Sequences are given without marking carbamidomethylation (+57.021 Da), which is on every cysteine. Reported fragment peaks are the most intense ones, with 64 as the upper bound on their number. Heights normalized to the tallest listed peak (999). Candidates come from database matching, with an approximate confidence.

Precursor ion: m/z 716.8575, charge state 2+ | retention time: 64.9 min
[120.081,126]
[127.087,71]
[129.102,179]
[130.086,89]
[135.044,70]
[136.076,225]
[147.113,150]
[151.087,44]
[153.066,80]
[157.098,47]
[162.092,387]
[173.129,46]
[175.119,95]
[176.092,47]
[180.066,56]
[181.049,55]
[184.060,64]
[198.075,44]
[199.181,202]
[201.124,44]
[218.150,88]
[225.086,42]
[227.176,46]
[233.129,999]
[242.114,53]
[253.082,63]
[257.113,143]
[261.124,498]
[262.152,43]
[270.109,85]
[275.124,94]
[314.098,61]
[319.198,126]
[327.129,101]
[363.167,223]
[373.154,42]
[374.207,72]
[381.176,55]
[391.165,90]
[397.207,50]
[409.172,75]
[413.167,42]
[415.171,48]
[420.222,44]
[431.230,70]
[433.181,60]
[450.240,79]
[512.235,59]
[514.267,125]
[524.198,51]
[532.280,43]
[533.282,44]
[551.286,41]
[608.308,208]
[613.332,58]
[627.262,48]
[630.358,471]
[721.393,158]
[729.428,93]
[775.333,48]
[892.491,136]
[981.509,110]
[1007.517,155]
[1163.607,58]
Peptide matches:
#1 [+26.0157]-QDGVDYVPLSTGR, probability 70%
Neutral mass: 1431.700 Da
Peaks accounted for: 127.09 [a_1+], 136.08 [Y immonium], 175.12 [y_1+], 242.11 [a_2+], 253.08 [b_2-NH3+], 270.11 [b_2+], 327.13 [b_3+], 409.17 [b_4-NH3+], 420.22 [y_4+], 524.20 [b_5-NH3+], 613.33 [y_6-NH3+], 630.36 [y_6+], 729.43 [y_7+], 892.49 [y_8+], 1007.52 [y_9+], 1163.61 [y_11+]

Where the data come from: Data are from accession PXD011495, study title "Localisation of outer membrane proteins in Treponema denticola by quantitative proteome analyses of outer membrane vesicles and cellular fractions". The specimen is from Treponema denticola ATCC 35405. Recorded for this sample: strain: ATCC 35405. Enzymatic digestion was performed using trypsin. MS/MS on Q Exactive, fragmentation by HCD.